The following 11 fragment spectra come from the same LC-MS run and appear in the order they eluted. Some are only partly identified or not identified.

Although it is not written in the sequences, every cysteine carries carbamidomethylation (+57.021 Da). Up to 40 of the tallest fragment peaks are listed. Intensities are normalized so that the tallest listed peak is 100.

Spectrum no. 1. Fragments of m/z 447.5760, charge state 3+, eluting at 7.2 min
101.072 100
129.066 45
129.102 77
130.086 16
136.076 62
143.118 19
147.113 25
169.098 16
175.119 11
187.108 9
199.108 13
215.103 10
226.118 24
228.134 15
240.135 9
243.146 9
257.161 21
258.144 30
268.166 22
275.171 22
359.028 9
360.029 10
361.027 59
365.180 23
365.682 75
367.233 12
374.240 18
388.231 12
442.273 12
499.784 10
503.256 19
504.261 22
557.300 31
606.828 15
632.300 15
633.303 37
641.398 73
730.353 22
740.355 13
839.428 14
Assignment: GAVDDNKPAVVQK - 99%
Mass error: -2.5 ppm
Taxon: Myxococcus xanthus
Marked peaks:
101.072	a2+
129.066	b2+
129.102	y1-H2O+
130.086	y1-NH3+
147.113	y1+
228.134	b3+
257.161	y2-H2O+
258.144	y2-NH3+
268.166	int(PAV)
275.171	y2+
367.233	int(PAVV)
374.240	y3+
442.273	y8++
499.784	y9++
557.300	y10++
606.828	y11++
641.398	y6+

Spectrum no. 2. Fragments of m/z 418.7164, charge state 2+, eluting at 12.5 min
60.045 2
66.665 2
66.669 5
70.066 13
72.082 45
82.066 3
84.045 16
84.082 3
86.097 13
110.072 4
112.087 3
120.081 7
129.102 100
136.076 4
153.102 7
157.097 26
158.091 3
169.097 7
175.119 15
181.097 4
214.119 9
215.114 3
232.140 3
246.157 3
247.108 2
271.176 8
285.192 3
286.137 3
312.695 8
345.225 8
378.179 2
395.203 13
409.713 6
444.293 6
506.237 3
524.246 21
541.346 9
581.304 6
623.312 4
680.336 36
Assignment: GVGVEYGR - 99%
Mass error: -0.7 ppm
Taxon: Myxococcus xanthus
Marked peaks:
72.082	Imm-V
84.045	Imm-E-H2O
112.087	Imm-R-NH3
129.102	a2+
136.076	Imm-Y
157.097	b2+
158.091	y1-NH3+
175.119	y1+
214.119	b3+
215.114	y2-NH3+
232.140	y2+
286.137	int(GVE)
378.179	y3-NH3+
395.203	y3+
409.713	p-H2O++
506.237	y4-H2O+
524.246	y4+
623.312	y5+
680.336	y6+

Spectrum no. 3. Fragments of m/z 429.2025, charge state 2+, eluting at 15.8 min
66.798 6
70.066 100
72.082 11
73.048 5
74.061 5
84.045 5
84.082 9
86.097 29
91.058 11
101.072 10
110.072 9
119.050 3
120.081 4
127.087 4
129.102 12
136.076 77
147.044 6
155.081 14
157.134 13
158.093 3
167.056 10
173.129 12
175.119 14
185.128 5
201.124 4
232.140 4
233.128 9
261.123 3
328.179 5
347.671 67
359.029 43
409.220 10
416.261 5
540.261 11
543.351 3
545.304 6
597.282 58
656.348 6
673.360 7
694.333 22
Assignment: YPGMYAR - 99%
Mass error: +0.3 ppm
Taxon: Myxococcus xanthus
Marked peaks:
70.066	Imm-P
127.087	int(PG-CO)
136.076	Imm-Y
155.081	int(PG)
158.093	y1-NH3+
175.119	y1+
233.128	a2+
261.123	b2+
347.671	y6++
409.220	y3+
540.261	y4+
597.282	y5+
694.333	y6+

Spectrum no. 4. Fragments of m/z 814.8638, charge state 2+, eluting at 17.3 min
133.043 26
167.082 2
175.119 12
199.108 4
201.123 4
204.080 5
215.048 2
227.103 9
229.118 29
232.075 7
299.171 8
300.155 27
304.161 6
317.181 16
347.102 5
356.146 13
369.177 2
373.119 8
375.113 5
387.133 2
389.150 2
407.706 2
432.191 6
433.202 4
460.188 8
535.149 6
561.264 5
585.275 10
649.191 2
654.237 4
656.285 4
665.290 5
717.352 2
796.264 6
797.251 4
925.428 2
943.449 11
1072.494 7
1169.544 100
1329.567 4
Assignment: LDACPEEPGVQEER - 99%
Mass error: -1.1 ppm
Taxon: Myxococcus xanthus
Marked peaks:
133.043	Imm-C(cam)
175.119	y1+
199.108	int(PE-CO)
201.123	a2+
204.080	int(AC-CO)
227.103	int(PE)
229.118	b2+
232.075	int(AC)
300.155	b3+
304.161	y2+
347.102	int(DAC)
356.146	int(PEE)
387.133	int(CPE)
407.706	y7++
432.191	a4+
433.202	y3+
460.188	b4+
561.264	y4+
585.275	y10++
656.285	y11-H2O++
665.290	y11++
717.352	y6+
943.449	y8+
1072.494	y9+
1169.544	y10+
1329.567	y11+

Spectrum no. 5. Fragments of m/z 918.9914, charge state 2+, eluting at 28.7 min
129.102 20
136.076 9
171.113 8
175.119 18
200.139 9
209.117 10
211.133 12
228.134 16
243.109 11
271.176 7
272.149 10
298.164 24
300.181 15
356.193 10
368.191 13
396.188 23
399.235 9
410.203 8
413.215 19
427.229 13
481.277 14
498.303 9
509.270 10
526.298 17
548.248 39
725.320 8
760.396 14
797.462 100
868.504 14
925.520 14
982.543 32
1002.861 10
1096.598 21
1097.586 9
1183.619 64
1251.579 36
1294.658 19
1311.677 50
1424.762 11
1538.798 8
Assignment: VAGANIQSNGGAPGGGLQLR - 99%
Mass error: +4.4 ppm
Taxon: Myxococcus xanthus
Marked peaks:
171.113	b2+
175.119	y1+
200.139	a3+
228.134	b3+
243.109	int(GAN)
271.176	y2-NH3+
356.193	int(NIQ)
396.188	b5-NH3+
399.235	y3-NH3+
413.215	b5+
427.229	int(ANIQ)
498.303	a6+
509.270	b6-NH3+
526.298	b6+
797.462	y8+
868.504	y9+
925.520	y10+
982.543	y11+
1183.619	y13+
1294.658	y14-NH3+
1311.677	y14+
1424.762	y15+
1538.798	y16+

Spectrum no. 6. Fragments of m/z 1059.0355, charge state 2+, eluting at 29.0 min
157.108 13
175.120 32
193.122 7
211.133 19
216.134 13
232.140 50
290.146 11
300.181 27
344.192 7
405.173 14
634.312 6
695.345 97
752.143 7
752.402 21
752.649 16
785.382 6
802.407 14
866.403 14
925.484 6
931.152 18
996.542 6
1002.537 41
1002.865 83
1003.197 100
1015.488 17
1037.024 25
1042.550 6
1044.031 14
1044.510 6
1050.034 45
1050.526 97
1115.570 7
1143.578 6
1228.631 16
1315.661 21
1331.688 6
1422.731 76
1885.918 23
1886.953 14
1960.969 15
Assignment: RGPPTADSYVALSPGTSVEGR - 90%
Mass error: +0.7 ppm
Taxon: Myxococcus xanthus
Marked peaks:
157.108	y1-H2O+
175.120	y1+
232.140	y2+
695.345	b7+
785.382	y8-NH3+
802.407	y8+
1002.537	y10+
1044.510	b10+
1050.034	p-H2O++
1050.526	p-NH3++
1228.631	b12+
1315.661	b13+
1422.731	y14+
1885.918	b19+
1960.969	y20+

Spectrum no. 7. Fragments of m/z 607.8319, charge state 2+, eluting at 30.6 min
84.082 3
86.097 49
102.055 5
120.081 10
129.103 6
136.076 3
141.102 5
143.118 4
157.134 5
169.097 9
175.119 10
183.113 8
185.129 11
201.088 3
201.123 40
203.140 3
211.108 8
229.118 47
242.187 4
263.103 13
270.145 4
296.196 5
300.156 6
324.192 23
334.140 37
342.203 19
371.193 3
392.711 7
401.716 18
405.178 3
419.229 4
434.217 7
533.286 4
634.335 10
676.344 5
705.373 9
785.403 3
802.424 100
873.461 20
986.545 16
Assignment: EVLAPATVGAMR - 99%
Mass error: +0.3 ppm
Taxon: Myxococcus xanthus
Marked peaks:
86.097	Imm-L/I
102.055	a1+
141.102	int(AP-CO)
157.134	int(LA-CO)
169.097	int(AP)
175.119	y1+
185.129	int(LA)
201.123	a2+
211.108	b2-H2O+
229.118	b2+
270.145	int(PAT)
324.192	b3-H2O+
342.203	b3+
392.711	y8-H2O++
401.716	y8++
434.217	y4+
533.286	y5+
634.335	y6+
705.373	y7+
785.403	y8-NH3+
802.424	y8+
873.461	y9+
986.545	y10+

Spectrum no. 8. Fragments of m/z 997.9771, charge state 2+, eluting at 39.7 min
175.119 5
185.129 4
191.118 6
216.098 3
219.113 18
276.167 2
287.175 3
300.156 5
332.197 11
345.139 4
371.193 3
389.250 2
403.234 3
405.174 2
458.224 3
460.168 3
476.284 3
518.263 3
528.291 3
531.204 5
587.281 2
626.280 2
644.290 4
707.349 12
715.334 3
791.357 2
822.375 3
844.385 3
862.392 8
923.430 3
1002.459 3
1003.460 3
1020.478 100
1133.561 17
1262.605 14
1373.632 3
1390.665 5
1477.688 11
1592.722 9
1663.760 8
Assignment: FAIADSQEIPTDCASLTR - 99%
Mass error: -0.9 ppm
Taxon: Myxococcus xanthus
Marked peaks:
175.119	y1+
185.129	int(AI)
191.118	a2+
216.098	int(SQ)
219.113	b2+
276.167	y2+
300.156	int(IAD)
332.197	b3+
345.139	int(SQE)
371.193	int(QEI)
389.250	y3+
403.234	b4+
458.224	int(SQEI)
460.168	int(DSQE)
476.284	y4+
518.263	b5+
587.281	b6-H2O+
707.349	y6+
715.334	b7-H2O+
822.375	y7+
844.385	b8-H2O+
862.392	b8+
923.430	y8+
1002.459	y9-H2O+
1003.460	y9-NH3+
1020.478	y9+
1133.561	y10+
1262.605	y11+
1373.632	y12-NH3+
1390.665	y12+
1477.688	y13+
1592.722	y14+
1663.760	y15+

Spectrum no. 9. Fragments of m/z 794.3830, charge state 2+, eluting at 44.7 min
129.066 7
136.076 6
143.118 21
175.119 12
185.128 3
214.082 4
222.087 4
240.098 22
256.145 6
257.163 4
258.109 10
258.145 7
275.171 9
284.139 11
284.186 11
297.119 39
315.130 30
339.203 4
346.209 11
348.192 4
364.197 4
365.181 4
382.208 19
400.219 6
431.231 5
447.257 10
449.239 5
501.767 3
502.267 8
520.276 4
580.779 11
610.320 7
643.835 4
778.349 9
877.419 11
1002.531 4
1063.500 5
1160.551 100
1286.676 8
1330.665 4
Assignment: EQGIPWVNTMAADR - 99%
Mass error: +0.2 ppm
Taxon: Myxococcus xanthus
Marked peaks:
175.119	y1+
240.098	b2-H2O+
256.145	int(PW-CO)
258.109	b2+
284.139	int(PW)
297.119	b3-H2O+
315.130	b3+
580.779	y10++
778.349	y7+
877.419	y8+
1063.500	y9+
1160.551	y10+
1330.665	y12+

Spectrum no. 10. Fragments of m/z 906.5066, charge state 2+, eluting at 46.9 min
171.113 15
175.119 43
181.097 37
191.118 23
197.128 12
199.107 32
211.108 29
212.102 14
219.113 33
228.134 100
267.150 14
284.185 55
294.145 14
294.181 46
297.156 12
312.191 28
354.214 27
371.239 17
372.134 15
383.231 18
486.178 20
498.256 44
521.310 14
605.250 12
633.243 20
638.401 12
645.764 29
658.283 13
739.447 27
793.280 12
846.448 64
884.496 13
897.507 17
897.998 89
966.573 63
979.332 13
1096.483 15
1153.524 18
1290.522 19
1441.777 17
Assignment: RSGIAVFDITNPAVPVR - 90%
Mass error: -3.7 ppm
Taxon: Myxococcus xanthus
Marked peaks:
175.119	y1+
354.214	y3-NH3+
371.239	y3+
638.401	y6+
846.448	b8+
897.507	p-H2O++
897.998	p-NH3++
966.573	y9+
1441.777	b14+

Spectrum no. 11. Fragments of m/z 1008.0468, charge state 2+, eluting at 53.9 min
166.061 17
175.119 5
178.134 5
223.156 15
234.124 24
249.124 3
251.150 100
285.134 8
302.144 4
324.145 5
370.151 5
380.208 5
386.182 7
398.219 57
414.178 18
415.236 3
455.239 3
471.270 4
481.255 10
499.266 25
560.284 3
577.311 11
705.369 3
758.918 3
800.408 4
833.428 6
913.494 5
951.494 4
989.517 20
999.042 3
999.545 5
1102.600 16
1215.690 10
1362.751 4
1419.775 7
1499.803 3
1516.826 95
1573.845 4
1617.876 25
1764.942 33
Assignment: LHFTPGFIIGVQQPASFR - 50%; alternatively LHFTPGFILGVQQPASFR - 50%
Mass alone cannot separate the I and L versions.
Marked peaks (top candidate):
175.119	y1+
223.156	a2+
249.124	int(FT)
251.150	b2+
285.134	int(HF)
380.208	b3-H2O+
386.182	int(HFT)
398.219	b3+
415.236	int(PGFI)
471.270	a4+
481.255	b4-H2O+
499.266	b4+
560.284	y5-NH3+
577.311	y5+
705.369	y6+
758.918	y14++
800.408	b7+
833.428	y7+
913.494	b8+
989.517	y9+
999.042	p-H2O++
999.545	p-H2O++ isotope
1102.600	y10+
1215.690	y11+
1362.751	y12+
1419.775	y13+
1499.803	y14-NH3+
1516.826	y14+
1617.876	y15+
1764.942	y16+

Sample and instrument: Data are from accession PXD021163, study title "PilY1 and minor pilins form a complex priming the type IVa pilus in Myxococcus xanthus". Origin (species): Myxococcus xanthus DK 1622. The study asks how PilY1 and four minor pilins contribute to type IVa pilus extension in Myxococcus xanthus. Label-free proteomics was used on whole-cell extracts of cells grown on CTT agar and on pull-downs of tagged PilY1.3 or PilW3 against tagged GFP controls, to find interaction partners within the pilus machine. Recorded for this sample: strain: DK1622 derivative. enzyme=trypsin. The peptides were measured on Q Exactive.